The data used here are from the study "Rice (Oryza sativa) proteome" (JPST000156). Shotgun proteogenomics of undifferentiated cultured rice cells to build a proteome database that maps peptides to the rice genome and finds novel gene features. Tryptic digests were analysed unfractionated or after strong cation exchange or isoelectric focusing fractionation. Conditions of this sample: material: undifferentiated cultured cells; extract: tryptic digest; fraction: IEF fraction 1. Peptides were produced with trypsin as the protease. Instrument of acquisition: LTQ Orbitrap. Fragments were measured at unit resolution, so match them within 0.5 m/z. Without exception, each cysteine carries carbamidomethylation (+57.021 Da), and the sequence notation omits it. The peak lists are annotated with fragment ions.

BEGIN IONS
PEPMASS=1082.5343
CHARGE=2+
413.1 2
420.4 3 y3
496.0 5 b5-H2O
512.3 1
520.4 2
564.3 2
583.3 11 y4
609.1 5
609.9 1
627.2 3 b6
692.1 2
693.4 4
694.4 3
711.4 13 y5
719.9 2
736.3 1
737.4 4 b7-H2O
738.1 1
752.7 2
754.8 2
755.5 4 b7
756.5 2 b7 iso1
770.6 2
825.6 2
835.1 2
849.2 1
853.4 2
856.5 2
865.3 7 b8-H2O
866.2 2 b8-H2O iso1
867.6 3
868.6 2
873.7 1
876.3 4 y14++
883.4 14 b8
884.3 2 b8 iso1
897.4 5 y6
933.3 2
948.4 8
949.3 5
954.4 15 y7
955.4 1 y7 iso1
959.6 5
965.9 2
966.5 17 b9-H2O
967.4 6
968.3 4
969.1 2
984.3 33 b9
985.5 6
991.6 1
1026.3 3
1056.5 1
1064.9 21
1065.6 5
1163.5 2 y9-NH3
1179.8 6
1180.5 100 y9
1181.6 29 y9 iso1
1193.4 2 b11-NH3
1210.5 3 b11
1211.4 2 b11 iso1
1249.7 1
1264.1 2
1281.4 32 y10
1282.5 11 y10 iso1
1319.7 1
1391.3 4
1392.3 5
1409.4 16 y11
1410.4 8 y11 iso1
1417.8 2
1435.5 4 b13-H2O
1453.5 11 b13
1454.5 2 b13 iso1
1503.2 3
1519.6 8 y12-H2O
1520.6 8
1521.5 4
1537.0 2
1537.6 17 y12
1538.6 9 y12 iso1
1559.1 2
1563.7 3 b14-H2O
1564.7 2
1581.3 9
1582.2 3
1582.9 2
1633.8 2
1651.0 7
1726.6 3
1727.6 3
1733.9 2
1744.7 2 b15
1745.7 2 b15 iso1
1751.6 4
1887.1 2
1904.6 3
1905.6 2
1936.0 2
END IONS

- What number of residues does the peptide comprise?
  The peptide is 18 residues long.

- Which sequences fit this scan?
  1. LDALTLQQTPEGWQYCLK - 99%

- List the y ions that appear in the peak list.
  y3, y4, y5, y6, y7, y9, y10, y11, y12 and y14.

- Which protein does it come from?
  Methionine aminopeptidase (LOC_Os10g36470, Q337D4), residues 58 to 75; number of other genes with the same peptide: 3.